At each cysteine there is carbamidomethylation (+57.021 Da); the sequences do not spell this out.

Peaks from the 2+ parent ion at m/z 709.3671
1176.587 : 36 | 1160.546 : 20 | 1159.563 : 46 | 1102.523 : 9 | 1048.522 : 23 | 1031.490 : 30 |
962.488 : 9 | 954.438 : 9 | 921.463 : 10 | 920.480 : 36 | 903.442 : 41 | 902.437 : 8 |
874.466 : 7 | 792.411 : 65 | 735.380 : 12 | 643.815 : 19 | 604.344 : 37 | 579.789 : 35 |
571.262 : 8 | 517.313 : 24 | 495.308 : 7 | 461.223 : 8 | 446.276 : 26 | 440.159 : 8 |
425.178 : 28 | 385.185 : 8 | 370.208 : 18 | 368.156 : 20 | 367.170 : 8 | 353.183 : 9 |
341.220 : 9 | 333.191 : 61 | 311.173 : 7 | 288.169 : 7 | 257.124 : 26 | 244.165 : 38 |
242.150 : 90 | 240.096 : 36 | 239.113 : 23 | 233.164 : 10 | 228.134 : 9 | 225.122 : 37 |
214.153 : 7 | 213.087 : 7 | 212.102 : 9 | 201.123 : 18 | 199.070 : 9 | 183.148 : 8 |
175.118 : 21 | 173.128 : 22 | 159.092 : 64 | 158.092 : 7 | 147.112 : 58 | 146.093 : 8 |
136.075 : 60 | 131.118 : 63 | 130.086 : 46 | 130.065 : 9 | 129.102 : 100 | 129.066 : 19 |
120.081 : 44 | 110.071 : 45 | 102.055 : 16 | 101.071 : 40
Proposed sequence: LQQQQGMSALWK, 99%
Mass error: +0.9 ppm | Cleavages seen: 9 of 11 | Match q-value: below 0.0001 | Protein match: SLC25A46 (MEDL_34671, A0A8S3SI59) | Position in protein: 107-118 | Taxon: Mytilus edulis
Peak assignments: 101.07 Q immonium | 129.10 y_1-18 | 130.09 y_1-17 | 147.11 y_1 | 159.09 W immonium | 214.15 a_2 | 225.12 b_2-17 | 242.15 b_2 | 257.12 QQ internal | 333.19 y_2 | 353.18 b_3-17 | 370.21 b_3 | 385.19 QQQ internal | 446.28 y_3 | 517.31 y_4 | 579.79 y_10-18^2+ | 604.34 y_5 | 643.82 y_11-18^2+ | 735.38 y_6 | 792.41 y_7 | 903.44 y_8-17 | 954.44 b_9-18 | 1031.49 y_9-17 | 1048.52 y_9 | 1159.56 y_10-17 | 1176.59 y_10

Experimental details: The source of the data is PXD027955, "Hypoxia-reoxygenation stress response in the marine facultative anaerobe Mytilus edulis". The sample under study is from Mytilus edulis. Experimental condition: material: digestive gland mitochondria; extract: phosphoprotein enrichment; treatment: hypoxia-reoxygenation (10 min anoxia, 15 min reoxygenation). The digesting enzyme was trypsin. Instrument used: Q Exactive.